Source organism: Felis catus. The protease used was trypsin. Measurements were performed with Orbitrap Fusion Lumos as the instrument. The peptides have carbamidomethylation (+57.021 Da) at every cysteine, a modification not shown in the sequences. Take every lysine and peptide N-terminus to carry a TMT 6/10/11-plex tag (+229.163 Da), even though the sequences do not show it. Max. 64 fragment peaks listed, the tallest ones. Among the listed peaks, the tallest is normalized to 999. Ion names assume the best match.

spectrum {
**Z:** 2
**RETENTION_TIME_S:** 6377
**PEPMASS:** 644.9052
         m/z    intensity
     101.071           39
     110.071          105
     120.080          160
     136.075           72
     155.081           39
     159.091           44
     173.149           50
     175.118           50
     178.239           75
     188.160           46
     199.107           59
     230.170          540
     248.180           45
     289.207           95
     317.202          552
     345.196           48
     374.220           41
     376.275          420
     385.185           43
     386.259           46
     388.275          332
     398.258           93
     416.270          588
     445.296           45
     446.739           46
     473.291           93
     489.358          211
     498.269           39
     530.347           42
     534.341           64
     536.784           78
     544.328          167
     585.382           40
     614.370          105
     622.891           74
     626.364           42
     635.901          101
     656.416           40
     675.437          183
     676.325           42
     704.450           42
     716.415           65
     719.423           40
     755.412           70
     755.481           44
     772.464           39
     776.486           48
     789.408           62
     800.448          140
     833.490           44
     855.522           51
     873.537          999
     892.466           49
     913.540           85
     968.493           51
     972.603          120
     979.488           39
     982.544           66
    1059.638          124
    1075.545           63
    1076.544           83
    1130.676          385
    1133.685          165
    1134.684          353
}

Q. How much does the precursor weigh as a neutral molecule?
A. That works out to 1287.796 Da: (m/z − 1.00728) × 2.

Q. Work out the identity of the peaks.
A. {"159.091": "imm. W", "199.107": "int PT", "230.170": "whole tag", "289.207": "a1+", "317.202": "b1+", "376.275": "y1+", "385.185": "int PTW", "388.275": "a2+", "398.258": "b2-H2O+", "416.270": "b2+", "489.358": "y2+", "498.269": "int PTWL", "614.370": "b4+", "635.901": "precursor-H2O++", "675.437": "y3+", "776.486": "y4+", "800.448": "b5+", "855.522": "y5-H2O+", "873.537": "y5+", "913.540": "b6+", "972.603": "y6+"}

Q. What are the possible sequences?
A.
- SVPTWLK (confident, 99%)